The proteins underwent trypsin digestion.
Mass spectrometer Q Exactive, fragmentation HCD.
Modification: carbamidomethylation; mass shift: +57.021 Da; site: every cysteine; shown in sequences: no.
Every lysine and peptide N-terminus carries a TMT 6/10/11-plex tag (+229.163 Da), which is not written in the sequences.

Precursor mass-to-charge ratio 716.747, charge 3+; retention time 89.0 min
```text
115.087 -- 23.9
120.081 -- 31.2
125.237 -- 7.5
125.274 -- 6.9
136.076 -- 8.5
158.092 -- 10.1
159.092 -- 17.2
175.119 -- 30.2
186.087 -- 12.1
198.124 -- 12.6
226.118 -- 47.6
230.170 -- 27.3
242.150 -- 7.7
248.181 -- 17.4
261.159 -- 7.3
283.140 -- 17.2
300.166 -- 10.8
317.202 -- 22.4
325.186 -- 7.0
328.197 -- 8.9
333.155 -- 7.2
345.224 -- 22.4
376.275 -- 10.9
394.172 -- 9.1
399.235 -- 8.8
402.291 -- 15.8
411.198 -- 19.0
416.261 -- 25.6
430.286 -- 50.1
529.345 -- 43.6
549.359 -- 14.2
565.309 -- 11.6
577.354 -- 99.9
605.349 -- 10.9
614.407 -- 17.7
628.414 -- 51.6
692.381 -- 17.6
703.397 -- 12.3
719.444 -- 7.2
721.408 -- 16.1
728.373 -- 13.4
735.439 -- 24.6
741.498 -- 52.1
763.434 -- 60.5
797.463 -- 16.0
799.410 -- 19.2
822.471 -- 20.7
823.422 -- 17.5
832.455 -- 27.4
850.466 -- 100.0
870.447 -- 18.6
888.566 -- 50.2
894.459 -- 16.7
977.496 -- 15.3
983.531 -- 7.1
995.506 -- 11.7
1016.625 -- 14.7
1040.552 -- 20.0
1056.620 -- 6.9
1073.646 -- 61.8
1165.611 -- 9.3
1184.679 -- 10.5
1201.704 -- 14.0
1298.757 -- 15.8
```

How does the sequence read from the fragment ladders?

Neutral precursor mass: 2147.219 Da, from m/z 716.747 at charge 3+.

y series from the C-terminal end, starting value H2O + H+ (19.018):
y1 175.119: +156.101 = R
y3 345.224: +170.105 = a gap that may be A + V, or G + L/I (this step gives no order)
y4 416.261: +71.037 = A
y5 529.345: +113.084 = L/I
y6 628.414: +99.069 = V
y7 741.498: +113.084 = L/I
y8 888.566: +147.068 = F
y9 1016.625: +128.059 = Q
y10 1073.646: +57.021 = G
y11 1201.704: +128.058 = Q
y12 1298.757: +97.053 = P
Subtract the last y ion from the whole peptide (MH+): 849.47 = unidentified residues

In the b series, reading runs from the N-terminus and begins at a proton (1.007):
b1 317.202: +316.195 = S with the terminal +229.16
b2 430.286: +113.084 = L/I
b3 577.354: +147.068 = F
b4 763.434: +186.080 = W
b5 850.466: +87.032 = S

These steps get as far as SLFWSPQGQFLVLA{170.105}R, leaving the gaps open. Each L may be isoleucine.

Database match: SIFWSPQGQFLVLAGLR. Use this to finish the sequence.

Gap 170.105 -> GL (170.106)
Its calculated mass is 2147.209 Da, and the precursor gives 2147.219.

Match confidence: 0.99
Ions assigned: y1 (175.119), y3 (345.224), y4 (416.261), y5 (529.345), y6 (628.414), y7 (741.498), y8 (888.566), y9 (1016.625), y10 (1073.646), y11 (1201.704), y12 (1298.757), b1 (317.202), b2 (430.286), b3 (577.354), b4 (763.434), b5 (850.466), y1-NH3 (158.092), y3-NH3 (328.197), y4-NH3 (399.235), y10-NH3 (1056.620), y11-NH3 (1184.679), b5-H2O (832.455), a2 (402.291), a3 (549.359), a4 (735.439), a5 (822.471), int(QG) (186.087), int(PQ-CO) (198.124), int(PQ) (226.118), int(LAG) (242.150), int(IF) (261.159), int(PQG) (283.140), int(GQF) (333.155), int(PQGQ) (411.198), imm. F (120.081), imm. W (159.092), cleaved tag (230.170)